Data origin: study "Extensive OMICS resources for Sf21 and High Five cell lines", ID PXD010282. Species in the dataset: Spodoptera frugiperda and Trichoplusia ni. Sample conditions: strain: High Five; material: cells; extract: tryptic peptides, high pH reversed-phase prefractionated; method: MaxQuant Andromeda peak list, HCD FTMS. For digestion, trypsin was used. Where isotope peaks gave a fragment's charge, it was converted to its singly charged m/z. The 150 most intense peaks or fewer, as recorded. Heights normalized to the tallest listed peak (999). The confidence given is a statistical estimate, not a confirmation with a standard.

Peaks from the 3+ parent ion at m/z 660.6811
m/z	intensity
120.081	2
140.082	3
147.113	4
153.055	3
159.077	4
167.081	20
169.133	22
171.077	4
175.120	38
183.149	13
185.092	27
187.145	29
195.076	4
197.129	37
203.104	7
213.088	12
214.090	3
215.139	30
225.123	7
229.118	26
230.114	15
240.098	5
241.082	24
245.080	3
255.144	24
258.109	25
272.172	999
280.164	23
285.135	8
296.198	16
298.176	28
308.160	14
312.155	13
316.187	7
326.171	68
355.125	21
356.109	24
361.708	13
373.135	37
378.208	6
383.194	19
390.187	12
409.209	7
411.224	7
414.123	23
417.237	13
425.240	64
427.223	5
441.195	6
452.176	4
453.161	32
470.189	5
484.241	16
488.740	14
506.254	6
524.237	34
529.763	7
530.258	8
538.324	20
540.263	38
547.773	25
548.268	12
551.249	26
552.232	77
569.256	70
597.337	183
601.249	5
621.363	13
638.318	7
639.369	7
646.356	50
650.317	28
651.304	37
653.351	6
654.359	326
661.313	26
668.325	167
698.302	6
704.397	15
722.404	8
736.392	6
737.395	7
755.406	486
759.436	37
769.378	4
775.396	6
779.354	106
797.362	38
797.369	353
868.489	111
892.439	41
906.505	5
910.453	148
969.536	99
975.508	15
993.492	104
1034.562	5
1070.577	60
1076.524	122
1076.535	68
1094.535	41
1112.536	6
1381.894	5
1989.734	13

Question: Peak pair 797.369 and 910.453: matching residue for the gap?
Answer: Difference 113.084, in line with leucine or isoleucine (L/I) (residue mass 113.084).

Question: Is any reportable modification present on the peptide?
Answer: Negative.

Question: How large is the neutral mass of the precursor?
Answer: First m/z − 1.00728, then × 3: 1979.021 Da.

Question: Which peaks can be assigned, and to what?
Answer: 159.077 int TG, 169.133 int PV-CO, 175.120 y1, 185.092 int DP-CO, 187.145 int IT-CO, 197.129 int PV, 203.104 int TT, 213.088 int DP, 214.090 int DP 13C, 215.139 int IT, 229.118 int VE, 230.114 a2, 240.098 b2-H2O, 241.082 b2-NH3, 255.144 y2-NH3, 258.109 b2, 272.172 y2, 296.198 int PVV, 298.176 int ITT-H2O, 312.155 int DPV, 316.187 int ITT, 326.171 int PID, 355.125 b3-H2O, 356.109 b3-NH3, 373.135 b3, 378.208 y7^2, 383.194 int GPID, 411.224 int DPVV, 417.237 int TTIT, 425.240 int PVVE, 441.195 int EDPV, 452.176 b4-H2O, 453.161 b4-NH3, 470.189 b4, 538.324 int PVVEI, 551.249 b5-H2O, 552.232 b5-NH3, 569.256 b5, 597.337 y5, 639.369 int PVVEIT, 650.317 b6-H2O, 651.304 b6-NH3, 654.359 y6, 668.325 b6, 737.395 y7-H2O, 755.406 y7, 769.378 a7, 779.354 b7-H2O, 797.369 b7, 868.489 y8, 892.439 b8-H2O, 910.453 b8, 969.536 y9, 993.492 b9-H2O, 1070.577 y10, 1094.535 b10-H2O

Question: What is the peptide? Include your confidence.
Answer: QEDPVVEITTITGPIDPR
Assignment confidence: almost certain, 99%

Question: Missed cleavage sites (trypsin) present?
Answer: None present.

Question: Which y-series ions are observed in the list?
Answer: y1, y2, y5, y6, y7, y8, y9 and y10.

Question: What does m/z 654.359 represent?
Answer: At m/z 654.359: y6, corresponding to the last 6 residues (GPIDPR), charge 1+.

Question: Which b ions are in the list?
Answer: b2, b3, b4, b5, b6, b7 and b8.